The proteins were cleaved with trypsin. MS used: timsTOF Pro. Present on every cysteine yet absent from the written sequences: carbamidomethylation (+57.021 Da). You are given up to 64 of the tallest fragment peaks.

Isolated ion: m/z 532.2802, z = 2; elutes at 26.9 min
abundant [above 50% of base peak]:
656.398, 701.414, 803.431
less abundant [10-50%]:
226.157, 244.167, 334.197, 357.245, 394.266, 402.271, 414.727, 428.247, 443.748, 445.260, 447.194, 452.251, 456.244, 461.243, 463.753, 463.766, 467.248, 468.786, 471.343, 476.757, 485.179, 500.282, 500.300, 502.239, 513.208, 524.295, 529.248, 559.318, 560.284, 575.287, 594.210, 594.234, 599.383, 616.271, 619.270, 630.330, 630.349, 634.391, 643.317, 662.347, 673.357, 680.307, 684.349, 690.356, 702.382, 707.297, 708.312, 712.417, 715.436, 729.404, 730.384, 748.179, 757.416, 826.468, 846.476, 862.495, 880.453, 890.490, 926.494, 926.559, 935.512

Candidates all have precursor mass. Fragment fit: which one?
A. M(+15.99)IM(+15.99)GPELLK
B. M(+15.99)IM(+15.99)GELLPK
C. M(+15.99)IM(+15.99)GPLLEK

B fits best. Match counts for b and y ions: 3 for A, 7 for B and 3 for C.

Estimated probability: 0.99
Assignments: 226.157 = y2-H2O; 244.167 = y2; 357.245 = y3; 500.282 = p-CH4SO^2; 594.234 = b5; 599.383 = y5; 643.317 = b6-CH4SO; 656.398 = y6; 707.297 = b6; 803.431 = y7